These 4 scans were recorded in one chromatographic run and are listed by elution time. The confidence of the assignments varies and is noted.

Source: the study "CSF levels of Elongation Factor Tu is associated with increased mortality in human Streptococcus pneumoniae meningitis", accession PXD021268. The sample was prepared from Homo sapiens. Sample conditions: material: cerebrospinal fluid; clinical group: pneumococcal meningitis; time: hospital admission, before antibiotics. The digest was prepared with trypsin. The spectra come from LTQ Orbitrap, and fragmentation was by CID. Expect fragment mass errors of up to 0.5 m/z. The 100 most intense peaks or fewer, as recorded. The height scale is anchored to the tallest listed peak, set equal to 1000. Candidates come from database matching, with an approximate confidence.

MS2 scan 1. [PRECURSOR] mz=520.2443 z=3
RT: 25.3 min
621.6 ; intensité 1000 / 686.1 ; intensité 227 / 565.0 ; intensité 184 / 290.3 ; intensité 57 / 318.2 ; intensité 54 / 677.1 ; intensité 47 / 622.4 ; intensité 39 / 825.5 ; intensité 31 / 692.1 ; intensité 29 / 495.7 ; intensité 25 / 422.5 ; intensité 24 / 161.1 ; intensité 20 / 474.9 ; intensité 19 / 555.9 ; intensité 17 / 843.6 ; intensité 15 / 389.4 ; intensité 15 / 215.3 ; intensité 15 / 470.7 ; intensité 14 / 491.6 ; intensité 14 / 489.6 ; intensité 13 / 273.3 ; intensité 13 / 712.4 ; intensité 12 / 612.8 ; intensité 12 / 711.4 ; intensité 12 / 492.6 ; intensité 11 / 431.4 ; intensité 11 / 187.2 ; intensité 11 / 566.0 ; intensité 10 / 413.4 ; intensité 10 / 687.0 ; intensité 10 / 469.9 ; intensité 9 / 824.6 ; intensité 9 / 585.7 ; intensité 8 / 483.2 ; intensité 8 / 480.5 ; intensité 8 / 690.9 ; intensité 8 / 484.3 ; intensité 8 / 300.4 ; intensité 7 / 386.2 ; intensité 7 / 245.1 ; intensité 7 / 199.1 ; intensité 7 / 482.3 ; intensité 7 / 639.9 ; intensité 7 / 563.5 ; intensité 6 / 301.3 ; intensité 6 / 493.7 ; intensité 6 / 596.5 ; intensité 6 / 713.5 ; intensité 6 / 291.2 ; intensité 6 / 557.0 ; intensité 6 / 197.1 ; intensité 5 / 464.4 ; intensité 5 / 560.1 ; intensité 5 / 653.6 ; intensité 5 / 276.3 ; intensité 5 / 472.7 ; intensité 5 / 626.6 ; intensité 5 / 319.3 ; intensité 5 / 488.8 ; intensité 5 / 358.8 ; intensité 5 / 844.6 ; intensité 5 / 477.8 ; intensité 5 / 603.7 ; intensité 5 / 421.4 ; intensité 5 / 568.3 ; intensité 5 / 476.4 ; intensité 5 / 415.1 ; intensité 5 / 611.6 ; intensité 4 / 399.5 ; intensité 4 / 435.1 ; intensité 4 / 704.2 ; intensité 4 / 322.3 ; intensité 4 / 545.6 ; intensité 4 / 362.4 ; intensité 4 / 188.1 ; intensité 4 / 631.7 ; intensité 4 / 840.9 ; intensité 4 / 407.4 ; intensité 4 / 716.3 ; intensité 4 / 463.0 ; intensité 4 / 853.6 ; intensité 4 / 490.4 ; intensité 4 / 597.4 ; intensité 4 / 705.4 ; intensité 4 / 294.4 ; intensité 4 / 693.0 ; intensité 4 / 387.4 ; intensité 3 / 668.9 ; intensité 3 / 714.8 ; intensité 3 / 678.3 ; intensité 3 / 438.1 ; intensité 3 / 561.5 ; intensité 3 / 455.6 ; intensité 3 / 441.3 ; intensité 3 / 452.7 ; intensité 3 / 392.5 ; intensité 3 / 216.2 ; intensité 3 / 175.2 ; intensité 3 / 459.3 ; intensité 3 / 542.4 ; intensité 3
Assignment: [Carbamidomethyl]-MELERPGGNEITR - speculative
Interpreted peaks:
422.5: y8 2+
565.0: y10 2+
621.6: y11 2+
686.1: y12 2+
318.2: b2
825.5: y8-H2O
677.1: y12-H2O 2+
161.1: a1
290.3: a2

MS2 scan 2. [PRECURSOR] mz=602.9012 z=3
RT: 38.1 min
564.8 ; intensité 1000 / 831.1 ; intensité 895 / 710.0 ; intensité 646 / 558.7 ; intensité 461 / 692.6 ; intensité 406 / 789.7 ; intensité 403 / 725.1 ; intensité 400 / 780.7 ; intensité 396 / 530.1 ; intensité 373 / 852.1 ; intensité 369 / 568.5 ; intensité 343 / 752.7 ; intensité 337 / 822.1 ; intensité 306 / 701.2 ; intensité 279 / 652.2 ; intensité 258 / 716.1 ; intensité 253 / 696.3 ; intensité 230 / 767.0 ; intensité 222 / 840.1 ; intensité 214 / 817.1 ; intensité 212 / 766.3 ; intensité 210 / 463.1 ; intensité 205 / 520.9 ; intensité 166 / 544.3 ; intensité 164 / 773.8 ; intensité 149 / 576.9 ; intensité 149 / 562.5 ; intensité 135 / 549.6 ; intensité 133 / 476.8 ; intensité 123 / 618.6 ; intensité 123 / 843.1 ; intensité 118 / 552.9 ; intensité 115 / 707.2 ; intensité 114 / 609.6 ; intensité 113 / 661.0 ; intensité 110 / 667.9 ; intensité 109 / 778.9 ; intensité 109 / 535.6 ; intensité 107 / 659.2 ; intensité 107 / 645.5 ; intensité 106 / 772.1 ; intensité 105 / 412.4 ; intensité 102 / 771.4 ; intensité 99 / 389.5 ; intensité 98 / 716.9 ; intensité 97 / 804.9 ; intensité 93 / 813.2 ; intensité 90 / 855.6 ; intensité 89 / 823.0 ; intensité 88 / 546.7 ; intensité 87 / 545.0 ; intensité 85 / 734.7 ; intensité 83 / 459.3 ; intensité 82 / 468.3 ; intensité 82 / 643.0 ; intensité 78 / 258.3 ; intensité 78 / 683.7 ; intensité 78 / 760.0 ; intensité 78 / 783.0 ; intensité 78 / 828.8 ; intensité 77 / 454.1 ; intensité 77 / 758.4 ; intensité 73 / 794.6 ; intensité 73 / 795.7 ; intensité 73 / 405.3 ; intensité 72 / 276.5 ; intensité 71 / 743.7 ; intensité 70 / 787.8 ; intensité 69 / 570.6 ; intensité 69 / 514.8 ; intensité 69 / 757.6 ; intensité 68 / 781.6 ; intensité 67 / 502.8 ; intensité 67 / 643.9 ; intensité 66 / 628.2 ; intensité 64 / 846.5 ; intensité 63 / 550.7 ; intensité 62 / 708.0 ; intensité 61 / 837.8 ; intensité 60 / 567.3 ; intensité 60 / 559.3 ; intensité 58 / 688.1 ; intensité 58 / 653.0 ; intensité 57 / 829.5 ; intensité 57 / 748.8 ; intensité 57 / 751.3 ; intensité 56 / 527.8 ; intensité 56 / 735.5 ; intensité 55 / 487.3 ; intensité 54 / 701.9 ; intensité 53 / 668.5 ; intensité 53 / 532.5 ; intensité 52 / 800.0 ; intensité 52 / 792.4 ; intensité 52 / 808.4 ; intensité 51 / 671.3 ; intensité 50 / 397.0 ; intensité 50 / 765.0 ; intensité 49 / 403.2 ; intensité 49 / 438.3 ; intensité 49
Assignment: not identified

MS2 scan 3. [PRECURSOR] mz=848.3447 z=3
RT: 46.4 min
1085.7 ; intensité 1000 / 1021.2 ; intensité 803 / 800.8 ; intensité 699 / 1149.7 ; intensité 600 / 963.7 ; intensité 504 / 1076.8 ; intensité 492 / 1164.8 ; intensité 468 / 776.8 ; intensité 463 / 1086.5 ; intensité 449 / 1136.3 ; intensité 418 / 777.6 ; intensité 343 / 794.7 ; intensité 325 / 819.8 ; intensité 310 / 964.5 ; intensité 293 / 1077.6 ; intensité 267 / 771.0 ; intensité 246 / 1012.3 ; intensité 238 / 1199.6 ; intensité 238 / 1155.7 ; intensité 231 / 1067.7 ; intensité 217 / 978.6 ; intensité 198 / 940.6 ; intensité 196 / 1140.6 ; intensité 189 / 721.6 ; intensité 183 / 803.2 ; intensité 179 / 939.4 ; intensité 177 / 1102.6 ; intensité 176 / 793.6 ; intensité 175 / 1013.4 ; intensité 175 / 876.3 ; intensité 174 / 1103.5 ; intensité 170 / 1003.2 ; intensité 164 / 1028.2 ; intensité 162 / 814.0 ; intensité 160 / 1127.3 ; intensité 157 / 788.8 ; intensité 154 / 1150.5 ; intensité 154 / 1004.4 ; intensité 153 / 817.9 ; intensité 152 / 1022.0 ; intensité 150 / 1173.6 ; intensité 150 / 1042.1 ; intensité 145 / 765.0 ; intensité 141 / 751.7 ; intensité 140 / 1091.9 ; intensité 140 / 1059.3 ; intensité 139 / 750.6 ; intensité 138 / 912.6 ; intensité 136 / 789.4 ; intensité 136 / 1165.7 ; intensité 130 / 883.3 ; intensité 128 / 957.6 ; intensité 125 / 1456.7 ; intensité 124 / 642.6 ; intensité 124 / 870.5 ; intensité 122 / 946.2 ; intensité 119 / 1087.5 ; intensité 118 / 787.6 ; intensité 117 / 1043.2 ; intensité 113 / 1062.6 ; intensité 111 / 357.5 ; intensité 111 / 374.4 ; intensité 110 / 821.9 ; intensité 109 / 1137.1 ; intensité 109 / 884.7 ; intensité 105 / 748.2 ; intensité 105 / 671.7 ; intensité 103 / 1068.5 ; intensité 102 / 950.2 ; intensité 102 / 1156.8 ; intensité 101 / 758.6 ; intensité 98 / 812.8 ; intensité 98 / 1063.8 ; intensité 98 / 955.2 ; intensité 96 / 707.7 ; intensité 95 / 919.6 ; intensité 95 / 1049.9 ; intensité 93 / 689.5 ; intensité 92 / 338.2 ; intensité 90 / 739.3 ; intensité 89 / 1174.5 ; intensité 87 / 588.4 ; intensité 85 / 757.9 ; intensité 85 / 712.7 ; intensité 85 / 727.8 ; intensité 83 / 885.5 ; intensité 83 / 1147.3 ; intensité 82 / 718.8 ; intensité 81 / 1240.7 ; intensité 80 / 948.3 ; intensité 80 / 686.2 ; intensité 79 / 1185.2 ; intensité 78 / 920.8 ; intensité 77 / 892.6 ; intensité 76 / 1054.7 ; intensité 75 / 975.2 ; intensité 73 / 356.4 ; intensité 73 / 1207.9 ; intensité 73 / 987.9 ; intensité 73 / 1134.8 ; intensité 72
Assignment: no reliable match

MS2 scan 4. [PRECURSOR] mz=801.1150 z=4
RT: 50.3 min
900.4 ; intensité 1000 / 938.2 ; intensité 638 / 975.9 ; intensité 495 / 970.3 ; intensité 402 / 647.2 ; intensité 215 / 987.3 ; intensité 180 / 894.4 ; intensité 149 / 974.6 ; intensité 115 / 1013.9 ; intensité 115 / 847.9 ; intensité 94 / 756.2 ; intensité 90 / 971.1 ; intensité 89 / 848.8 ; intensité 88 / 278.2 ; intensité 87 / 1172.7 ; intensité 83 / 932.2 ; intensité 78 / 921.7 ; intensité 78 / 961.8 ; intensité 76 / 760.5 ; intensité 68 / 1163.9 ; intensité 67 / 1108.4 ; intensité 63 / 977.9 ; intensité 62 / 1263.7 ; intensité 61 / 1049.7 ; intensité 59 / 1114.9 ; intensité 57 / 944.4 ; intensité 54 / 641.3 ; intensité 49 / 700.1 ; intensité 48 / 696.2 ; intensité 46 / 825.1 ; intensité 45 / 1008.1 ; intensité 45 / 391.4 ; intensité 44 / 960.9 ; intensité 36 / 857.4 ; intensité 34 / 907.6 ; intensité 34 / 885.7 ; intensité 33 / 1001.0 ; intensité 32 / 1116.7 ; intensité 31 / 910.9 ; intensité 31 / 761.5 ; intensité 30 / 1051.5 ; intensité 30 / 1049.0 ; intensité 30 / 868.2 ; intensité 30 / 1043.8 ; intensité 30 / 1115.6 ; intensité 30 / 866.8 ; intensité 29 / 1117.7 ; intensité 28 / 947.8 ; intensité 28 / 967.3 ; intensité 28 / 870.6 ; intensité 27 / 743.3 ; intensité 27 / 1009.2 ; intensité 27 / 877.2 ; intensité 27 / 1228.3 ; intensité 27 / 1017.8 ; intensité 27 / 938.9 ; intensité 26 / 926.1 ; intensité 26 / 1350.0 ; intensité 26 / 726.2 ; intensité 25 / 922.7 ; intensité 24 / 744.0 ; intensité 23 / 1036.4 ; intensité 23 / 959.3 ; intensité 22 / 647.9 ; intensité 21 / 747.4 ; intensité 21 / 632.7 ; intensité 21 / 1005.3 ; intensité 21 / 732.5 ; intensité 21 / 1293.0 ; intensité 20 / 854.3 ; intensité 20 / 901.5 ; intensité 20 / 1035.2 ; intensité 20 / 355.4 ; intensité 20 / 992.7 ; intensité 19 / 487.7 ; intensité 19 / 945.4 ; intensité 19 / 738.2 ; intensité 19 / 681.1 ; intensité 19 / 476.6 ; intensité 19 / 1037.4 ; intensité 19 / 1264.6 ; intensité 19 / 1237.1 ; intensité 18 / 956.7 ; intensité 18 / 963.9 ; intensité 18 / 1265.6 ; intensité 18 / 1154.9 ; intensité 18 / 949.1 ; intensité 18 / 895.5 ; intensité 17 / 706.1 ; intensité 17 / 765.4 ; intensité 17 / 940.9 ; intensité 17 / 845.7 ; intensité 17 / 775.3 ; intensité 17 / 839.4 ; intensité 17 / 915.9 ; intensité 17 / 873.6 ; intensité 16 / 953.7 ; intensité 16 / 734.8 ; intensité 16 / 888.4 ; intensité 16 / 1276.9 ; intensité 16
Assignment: no peptide assigned